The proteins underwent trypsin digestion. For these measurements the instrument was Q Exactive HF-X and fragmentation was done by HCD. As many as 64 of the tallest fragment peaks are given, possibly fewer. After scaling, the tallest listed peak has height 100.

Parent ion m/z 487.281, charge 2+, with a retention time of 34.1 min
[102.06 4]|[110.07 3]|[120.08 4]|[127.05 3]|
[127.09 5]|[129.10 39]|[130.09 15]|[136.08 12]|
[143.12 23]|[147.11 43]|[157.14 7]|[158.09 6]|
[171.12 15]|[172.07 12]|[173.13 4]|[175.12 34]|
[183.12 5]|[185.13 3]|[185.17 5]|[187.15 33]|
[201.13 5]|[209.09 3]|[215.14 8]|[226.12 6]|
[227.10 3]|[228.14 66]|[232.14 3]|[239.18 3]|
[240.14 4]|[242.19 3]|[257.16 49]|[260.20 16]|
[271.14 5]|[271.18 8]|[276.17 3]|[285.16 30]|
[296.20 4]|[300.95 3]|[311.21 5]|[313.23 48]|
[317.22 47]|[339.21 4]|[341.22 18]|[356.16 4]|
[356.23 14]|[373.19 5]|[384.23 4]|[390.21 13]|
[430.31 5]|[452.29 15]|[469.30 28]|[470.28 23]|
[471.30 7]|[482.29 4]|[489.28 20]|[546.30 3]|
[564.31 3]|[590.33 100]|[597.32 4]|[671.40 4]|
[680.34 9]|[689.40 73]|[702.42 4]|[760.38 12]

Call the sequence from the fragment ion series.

The precursor at m/z 487.281 with charge 2+ has a neutral mass of 972.547 Da.

y ions: C-terminus first, starting mass water plus a proton (19.018):
y1 175.12: +156.10 = R
y2 276.17: +101.05 = T
y3 390.21: +114.04 = N
y4 489.28: +99.07 = V
y5 590.33: +101.05 = T
y6 689.40: +99.07 = V
Interval from the last y ion to the full peptide (MH+): 284.15 = a gap consistent with Q + R

b series read N-terminus first; origin at a proton (1.007):
b? 172.07: +171.06 = a gap consistent with G + N
b? 285.16: +113.09 = L/I
b? 384.23: +99.07 = V

What the steps support is [171.06]LVTVNTR; they leave the rest open. L stands for leucine or isoleucine, which have the same mass.

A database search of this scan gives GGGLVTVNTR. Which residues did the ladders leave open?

Gap 171.06 -> GGG (171.064)
Calculated mass 972.535 Da; observed 972.547 Da.

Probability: 99%
What each peak is: y1 = 175.12, y2 = 276.17, y3 = 390.21, y4 = 489.28, y5 = 590.33, y6 = 689.40, b3 = 172.07, b4 = 285.16, b5 = 384.23, y1-NH3 = 158.09, y3-NH3 = 373.19, y6-H2O = 671.40, a4 = 257.16, a5 = 356.23, int(GGL) = 228.14